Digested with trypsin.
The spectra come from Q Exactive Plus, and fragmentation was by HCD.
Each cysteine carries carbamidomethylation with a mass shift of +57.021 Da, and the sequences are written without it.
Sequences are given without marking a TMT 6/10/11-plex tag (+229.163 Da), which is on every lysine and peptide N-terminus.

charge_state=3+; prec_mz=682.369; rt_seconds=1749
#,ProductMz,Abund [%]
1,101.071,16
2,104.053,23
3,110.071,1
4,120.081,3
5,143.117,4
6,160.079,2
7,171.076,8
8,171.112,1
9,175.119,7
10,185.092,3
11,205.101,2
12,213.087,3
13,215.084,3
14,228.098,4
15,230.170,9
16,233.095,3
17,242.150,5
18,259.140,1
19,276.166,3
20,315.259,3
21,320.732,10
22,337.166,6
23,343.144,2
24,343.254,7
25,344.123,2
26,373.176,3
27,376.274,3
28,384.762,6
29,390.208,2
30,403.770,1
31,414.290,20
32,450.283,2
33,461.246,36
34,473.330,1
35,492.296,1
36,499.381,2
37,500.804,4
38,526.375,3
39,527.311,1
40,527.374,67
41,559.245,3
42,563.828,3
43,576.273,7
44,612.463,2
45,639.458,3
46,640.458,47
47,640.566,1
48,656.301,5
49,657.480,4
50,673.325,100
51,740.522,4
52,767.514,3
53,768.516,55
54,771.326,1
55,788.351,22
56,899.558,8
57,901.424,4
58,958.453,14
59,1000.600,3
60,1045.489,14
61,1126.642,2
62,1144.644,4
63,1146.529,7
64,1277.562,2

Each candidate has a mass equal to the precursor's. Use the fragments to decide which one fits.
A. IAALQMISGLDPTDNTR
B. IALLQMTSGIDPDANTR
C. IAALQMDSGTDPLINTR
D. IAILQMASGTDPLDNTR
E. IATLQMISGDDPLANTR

B fits best.

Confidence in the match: almost certain, 99%
Peak identities: 673.325 (y6) | 527.374 (b3) | 768.516 (b5) | 640.458 (b4) | 461.246 (y4) | 104.053 (immonium M) | 788.351 (y7) | 414.290 (b2) | 101.071 (immonium Q) | 958.453 (y9) | 1045.489 (y10) | 230.170 (whole tag) | 899.558 (b6) | 576.273 (y5) | 343.254 (b1) | 175.119 (y1) | 1146.529 (y11) | 337.166 (y6²⁺) | 656.301 (y6-NH3) | 242.150 (internal LQ) | 740.522 (a5) | 143.117 (internal GI-CO) | 215.084 (internal MT-H2O) | 233.095 (internal MT) | 213.087 (internal DP) | 315.259 (a1) | 185.092 (internal DP-CO) | 276.166 (y2) | 1000.600 (b7) | 559.245 (y5-NH3) | 612.463 (a4) | 205.101 (internal MT-CO) | 1126.642 (b9-H2O) | 390.208 (y3) | 499.381 (a3) | 771.326 (y7-NH3) | 171.112 (internal GI) | 259.140 (y2-NH3)